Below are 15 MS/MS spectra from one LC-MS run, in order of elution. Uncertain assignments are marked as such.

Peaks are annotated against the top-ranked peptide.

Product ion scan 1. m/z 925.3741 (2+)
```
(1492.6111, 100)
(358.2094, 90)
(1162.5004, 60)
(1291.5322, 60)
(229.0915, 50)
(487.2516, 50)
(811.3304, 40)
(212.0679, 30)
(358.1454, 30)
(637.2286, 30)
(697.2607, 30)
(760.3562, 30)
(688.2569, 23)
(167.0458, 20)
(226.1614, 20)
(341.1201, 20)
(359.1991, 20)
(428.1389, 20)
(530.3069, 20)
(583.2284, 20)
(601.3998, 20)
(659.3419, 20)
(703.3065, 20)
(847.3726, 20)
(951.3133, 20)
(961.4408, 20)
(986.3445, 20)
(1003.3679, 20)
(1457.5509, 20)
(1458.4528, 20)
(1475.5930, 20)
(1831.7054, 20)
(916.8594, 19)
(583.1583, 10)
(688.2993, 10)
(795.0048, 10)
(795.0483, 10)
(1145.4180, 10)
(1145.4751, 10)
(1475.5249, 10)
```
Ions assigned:
b2-NH3 212.0679
b2 229.0915
y3 358.2094
b4-NH3 428.1389
y4 487.2516
b6 688.2569
y13^2+ 703.3065
y7 760.3562
y15^2+ 811.3304
y8 847.3726
prec-NH3^2+ 916.8594
y9 961.4408
b9-NH3 986.3445
b9 1003.3679
y11-NH3 1145.4751
y11 1162.5004
y12 1291.5322
b14-NH3 1475.5249
y14-NH3 1475.5930
y14 1492.6111
Sequence: NNESNESNNSGSEEPKN 99%

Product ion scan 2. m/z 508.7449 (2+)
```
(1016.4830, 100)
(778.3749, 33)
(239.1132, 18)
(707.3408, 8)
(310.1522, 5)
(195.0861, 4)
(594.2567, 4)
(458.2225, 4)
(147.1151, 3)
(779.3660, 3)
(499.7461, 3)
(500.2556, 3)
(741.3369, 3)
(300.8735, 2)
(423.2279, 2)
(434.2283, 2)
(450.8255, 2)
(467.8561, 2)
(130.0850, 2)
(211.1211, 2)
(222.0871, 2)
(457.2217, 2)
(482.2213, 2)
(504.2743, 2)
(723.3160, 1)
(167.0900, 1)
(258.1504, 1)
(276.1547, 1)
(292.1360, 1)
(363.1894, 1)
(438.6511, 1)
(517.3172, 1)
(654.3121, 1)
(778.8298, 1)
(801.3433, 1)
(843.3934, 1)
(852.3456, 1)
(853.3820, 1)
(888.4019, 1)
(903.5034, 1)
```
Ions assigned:
y1-NH3 130.0850
y1 147.1151
a2 211.1211
b2 239.1132
y2 276.1547
b5^2+ 292.1360
b3 310.1522
y3 363.1894
b4 423.2279
y4 434.2283
y8^2+ 458.2225
int. HALC(+57.02) 482.2213
prec-H2O^2+ 499.7461
y5 594.2567
b6 654.3121
y6 707.3408
b7-H2O 723.3160
b7 741.3369
y7 778.3749
prec 1016.4830
Sequence: THALC(+57.02)ASEK 99%

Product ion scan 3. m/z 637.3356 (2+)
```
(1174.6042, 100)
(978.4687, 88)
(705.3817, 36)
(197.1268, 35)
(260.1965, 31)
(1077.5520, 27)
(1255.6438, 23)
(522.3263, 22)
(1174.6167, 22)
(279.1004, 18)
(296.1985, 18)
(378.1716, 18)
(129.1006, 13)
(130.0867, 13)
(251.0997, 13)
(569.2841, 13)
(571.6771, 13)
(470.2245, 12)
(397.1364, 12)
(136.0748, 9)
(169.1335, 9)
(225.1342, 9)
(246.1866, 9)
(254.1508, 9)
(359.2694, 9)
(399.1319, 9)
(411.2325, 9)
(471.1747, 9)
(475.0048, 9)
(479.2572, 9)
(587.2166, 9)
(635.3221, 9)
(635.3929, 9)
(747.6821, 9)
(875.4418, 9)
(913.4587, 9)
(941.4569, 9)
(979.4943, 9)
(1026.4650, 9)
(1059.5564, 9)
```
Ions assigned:
y1-NH3 130.0867
a2 169.1335
b2 197.1268
int. PVG 254.1508
b3 296.1985
int. PVGSE 470.2245
b6 569.2841
y7 705.3817
y10 978.4687
y11-H2O 1059.5564
y11 1077.5520
y12 1174.6042
Sequence: VPVGSEGTGELTK 90%

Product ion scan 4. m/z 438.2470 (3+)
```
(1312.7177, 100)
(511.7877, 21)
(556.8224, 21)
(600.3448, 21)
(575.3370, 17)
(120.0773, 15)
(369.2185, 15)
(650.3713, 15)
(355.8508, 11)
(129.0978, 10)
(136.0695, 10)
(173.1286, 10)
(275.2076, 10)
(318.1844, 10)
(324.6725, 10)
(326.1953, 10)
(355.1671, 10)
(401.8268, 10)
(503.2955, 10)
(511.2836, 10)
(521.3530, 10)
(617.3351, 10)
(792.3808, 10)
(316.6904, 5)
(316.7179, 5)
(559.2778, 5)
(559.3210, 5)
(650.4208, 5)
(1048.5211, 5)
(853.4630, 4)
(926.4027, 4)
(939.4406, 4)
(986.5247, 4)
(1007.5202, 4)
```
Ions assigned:
y2 275.2076
y5-H2O^2+ 316.6904
y6^2+ 369.2185
y9^2+ 511.2836
y4 521.3530
b5-NH3 559.2778
y10^2+ 575.3370
b7 792.3808
b8 939.4406
prec 1312.7177
Sequence: YKGNLSEFVKK 99%

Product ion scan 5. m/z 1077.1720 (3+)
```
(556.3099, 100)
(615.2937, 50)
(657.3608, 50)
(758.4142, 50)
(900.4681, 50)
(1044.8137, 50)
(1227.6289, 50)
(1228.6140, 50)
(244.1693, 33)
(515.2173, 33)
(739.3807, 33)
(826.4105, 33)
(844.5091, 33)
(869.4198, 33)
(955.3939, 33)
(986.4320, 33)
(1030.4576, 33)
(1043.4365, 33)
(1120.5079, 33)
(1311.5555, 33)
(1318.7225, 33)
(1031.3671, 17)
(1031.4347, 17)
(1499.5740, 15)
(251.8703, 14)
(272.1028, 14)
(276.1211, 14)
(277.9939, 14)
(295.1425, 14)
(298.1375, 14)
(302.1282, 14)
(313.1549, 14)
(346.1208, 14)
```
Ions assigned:
y2 244.1693
int. PNT-H2O 295.1425
int. PNT 313.1549
y6 556.3099
b6 615.2937
y7 657.3608
b8-H2O 739.3807
y8 758.4142
b9-H2O 826.4105
y10 900.4681
y24-NH3^2+ 1120.5079
y13 1227.6289
Sequence: VVADTEAASEPNTSDSAAANTPETAATTPGSAPK 60%

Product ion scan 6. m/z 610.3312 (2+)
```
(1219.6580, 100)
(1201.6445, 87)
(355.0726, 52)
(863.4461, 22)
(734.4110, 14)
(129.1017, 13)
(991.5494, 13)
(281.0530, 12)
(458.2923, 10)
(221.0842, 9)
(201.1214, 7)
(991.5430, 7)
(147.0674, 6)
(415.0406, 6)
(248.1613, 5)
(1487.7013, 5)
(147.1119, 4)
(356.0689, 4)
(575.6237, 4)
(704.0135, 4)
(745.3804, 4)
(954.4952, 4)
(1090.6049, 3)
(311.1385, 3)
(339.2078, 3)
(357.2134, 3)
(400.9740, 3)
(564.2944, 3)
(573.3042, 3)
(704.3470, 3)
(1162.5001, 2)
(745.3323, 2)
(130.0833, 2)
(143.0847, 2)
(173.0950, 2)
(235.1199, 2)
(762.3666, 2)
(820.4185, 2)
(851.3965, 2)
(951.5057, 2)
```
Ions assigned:
y1-H2O 129.1017
y1 147.1119
a2 201.1214
y2 248.1613
b3-H2O 339.2078
b3 357.2134
y4 458.2923
y6 734.4110
b6-NH3 745.3323
b6 762.3666
y7 863.4461
b8-H2O 954.4952
y8 991.5430
y9 1090.6049
prec 1219.6580
Sequence: EVKEFEPLTK 99%

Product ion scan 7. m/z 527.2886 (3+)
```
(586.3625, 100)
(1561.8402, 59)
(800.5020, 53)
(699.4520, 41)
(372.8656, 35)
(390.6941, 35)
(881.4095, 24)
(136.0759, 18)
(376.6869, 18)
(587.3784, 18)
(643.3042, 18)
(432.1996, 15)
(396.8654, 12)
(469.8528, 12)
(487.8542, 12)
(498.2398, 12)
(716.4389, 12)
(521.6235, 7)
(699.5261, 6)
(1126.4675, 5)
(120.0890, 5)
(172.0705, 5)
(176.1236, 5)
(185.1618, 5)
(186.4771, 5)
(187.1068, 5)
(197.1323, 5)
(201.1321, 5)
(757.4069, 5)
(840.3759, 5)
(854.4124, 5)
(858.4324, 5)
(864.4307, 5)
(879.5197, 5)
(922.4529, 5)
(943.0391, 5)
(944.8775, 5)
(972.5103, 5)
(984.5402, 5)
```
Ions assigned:
b7-H2O^2+ 432.1996
y5 586.3625
b5 643.3042
y6 699.4520
y7 800.5020
b7 881.4095
Sequence: IEREDHTLANLLR 90%

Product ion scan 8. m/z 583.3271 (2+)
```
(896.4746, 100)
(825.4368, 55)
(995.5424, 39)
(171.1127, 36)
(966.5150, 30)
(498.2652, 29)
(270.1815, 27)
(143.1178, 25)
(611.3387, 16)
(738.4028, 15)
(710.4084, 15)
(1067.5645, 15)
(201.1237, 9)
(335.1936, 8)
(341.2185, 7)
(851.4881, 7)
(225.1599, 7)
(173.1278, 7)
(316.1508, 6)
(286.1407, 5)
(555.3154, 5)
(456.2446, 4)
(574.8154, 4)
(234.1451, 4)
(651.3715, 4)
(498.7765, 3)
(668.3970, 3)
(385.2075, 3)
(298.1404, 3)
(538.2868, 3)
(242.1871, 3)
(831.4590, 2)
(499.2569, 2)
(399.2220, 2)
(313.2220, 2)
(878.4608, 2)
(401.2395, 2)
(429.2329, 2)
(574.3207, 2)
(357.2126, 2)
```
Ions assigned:
a2 143.1178
b2 171.1127
y2 234.1451
a3 242.1871
b3 270.1815
int. VAD 286.1407
a4 313.2220
y3 335.1936
b4 341.2185
int. VADV 385.2075
int. LVAD 399.2220
b5 456.2446
b6 555.3154
prec-H2O^2+ 574.3207
prec-NH3^2+ 574.8154
y5 611.3387
b7 668.3970
y6 710.4084
y7 825.4368
b8 831.4590
y8-H2O 878.4608
y8 896.4746
y9 995.5424
Sequence: GLVADVLYTSK 99%
Likely interfering peptide: VTDLSLYDLK (2+, m/z 583.82): b2 201.1237, b3 316.1508, b4 429.2329, y4 538.2868, y5 651.3715, y6 738.4028, y7 851.4881, y8 966.5150, y9 1067.5645

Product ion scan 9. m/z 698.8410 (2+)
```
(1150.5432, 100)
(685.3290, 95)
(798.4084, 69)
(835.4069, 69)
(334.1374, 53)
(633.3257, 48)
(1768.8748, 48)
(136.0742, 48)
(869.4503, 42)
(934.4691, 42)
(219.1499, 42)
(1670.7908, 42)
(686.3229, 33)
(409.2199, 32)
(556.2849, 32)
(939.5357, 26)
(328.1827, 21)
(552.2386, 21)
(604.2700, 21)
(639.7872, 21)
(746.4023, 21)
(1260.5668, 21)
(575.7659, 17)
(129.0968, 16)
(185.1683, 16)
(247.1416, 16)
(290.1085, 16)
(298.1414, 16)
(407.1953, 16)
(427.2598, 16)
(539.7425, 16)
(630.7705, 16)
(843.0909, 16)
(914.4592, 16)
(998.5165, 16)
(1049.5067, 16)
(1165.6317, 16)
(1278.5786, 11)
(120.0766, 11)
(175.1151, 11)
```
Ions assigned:
a2 219.1499
b2 247.1416
y10^2+ 575.7659
y5 633.3257
y6 746.4023
y8 934.4691
y9 1049.5067
y10 1150.5432
Sequence: FVTDGMIDIETR 90%

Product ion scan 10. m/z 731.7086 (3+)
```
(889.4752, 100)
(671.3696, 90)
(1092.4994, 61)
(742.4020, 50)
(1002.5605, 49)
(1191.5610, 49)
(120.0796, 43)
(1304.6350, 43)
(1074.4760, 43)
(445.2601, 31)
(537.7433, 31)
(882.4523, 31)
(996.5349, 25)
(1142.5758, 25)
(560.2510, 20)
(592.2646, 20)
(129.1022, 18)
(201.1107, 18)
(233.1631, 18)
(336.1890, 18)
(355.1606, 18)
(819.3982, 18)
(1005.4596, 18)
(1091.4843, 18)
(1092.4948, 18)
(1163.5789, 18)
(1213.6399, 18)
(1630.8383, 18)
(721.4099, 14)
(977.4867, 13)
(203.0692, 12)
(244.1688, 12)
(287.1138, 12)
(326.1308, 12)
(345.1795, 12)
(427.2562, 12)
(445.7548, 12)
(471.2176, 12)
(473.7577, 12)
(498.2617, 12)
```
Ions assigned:
imm(F) 120.0796
y1-H2O 129.1022
y6^2+ 336.1890
int. PEQ 355.1606
b10-H2O^2+ 537.7433
y6 671.3696
y7 742.4020
b7 819.3982
y8 889.4752
y9 1002.5605
b9 1005.4596
b10-H2O 1074.4760
b10 1092.4948
b11 1191.5610
b12 1304.6350
Sequence: SLSRPDYEGSVIFAPEQLGK 90%

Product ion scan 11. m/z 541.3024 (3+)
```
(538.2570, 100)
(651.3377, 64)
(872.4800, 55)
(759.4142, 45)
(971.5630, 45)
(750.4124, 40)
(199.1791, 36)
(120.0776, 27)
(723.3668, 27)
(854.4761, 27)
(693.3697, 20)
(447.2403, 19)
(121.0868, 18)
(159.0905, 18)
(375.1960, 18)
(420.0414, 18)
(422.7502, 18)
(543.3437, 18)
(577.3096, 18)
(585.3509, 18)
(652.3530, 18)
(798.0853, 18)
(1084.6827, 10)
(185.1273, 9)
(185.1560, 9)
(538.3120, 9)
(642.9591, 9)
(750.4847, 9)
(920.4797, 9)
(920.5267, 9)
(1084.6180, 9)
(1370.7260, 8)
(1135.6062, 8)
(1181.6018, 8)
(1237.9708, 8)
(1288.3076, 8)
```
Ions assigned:
y3 375.1960
y4 538.2570
y5 651.3377
y6 750.4124
b7 759.4142
b8-H2O 854.4761
b8 872.4800
y8 920.5267
b9 971.5630
Sequence: FKLSPEGIVIYAER 90%

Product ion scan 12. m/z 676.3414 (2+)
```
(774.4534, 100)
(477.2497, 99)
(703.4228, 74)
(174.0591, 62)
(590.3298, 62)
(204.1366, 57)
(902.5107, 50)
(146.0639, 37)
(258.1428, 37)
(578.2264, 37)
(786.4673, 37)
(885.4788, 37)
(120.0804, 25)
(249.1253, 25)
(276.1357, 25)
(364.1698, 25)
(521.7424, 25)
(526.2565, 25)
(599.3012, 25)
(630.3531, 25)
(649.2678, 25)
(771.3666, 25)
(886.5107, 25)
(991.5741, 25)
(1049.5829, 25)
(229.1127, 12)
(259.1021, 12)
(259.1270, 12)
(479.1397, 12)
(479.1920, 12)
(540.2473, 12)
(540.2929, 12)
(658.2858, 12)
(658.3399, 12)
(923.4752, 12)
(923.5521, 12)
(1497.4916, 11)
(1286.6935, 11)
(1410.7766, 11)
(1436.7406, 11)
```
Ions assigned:
imm(F) 120.0804
a1 146.0639
b1 174.0591
y2 204.1366
int. FQ 276.1357
y3 364.1698
y4 477.2497
b4 578.2264
y5 590.3298
b5 649.2678
y6 703.4228
y7 774.4534
y8-NH3 885.4788
y8 902.5107
y9 1049.5829
Sequence: (+42.01)-MEFQAIILC(+57.02)GK 99%

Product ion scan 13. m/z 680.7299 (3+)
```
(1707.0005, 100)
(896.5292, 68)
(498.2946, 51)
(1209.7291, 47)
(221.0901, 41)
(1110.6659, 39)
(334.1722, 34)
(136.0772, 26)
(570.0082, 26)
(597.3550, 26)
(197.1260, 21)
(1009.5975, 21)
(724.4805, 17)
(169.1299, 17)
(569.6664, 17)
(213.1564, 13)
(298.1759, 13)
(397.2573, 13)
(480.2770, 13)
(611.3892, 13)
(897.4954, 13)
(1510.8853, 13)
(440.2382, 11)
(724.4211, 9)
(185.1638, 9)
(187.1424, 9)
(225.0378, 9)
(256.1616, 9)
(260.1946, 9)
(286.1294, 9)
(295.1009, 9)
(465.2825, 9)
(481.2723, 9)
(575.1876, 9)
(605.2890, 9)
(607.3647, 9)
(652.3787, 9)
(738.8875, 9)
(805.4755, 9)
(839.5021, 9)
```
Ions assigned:
imm(Y) 136.0772
b2 221.0901
y2 260.1946
int. PVT 298.1759
b3 334.1722
y3 397.2573
int. IITH 465.2825
y4-NH3 481.2723
y4 498.2946
y17^3+ 607.3647
y5 611.3892
y6 724.4805
y15^2+ 805.4755
y7 839.5021
y8 896.5292
y9 1009.5975
y10 1110.6659
y11 1209.7291
y14 1510.8853
y16 1707.0005
Sequence: YGIPVTSIVTLGDIITHLK 99%

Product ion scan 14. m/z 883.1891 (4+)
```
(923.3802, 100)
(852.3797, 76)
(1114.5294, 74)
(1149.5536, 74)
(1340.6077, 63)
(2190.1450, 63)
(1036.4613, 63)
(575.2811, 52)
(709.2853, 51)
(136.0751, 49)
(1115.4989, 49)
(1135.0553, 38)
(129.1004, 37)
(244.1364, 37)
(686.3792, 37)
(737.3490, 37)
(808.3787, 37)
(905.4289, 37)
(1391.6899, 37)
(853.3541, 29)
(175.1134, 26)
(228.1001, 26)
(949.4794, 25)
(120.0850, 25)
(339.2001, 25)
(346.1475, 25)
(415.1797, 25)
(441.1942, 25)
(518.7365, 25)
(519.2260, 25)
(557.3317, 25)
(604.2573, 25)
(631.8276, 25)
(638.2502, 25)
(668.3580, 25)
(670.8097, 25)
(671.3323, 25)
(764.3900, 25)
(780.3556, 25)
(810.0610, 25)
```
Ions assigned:
imm(Y) 136.0751
b7-H2O^2+ 346.1475
b10^2+ 518.7365
b11^2+ 575.2811
int. PEYVD 604.2573
b12^2+ 631.8276
b6 638.2502
y11^2+ 670.8097
b7 709.2853
y6 737.3490
y7 852.3797
b9 923.3802
b10 1036.4613
y9 1114.5294
b11 1149.5536
y11 1340.6077
b13 1391.6899
b20 2190.1450
Sequence: HNAEADAVDLLLEIESIDKLPEYVDENTFAR 90%

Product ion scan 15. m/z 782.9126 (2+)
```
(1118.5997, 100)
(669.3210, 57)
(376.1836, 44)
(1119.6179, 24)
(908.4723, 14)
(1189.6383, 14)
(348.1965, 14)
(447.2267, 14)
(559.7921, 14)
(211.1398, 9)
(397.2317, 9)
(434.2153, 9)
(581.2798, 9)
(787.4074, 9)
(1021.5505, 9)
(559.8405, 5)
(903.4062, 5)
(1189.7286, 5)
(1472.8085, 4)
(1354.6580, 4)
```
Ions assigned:
a3 348.1965
b3 376.1836
y4 434.2153
b4 447.2267
y5 581.2798
y8 908.4723
y9 1021.5505
y10 1118.5997
y11 1189.6383
Sequence: FDLAPIDVLFAMGR 90%

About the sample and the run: The proteins had been digested by trypsin. Recorded on TripleTOF 6600+.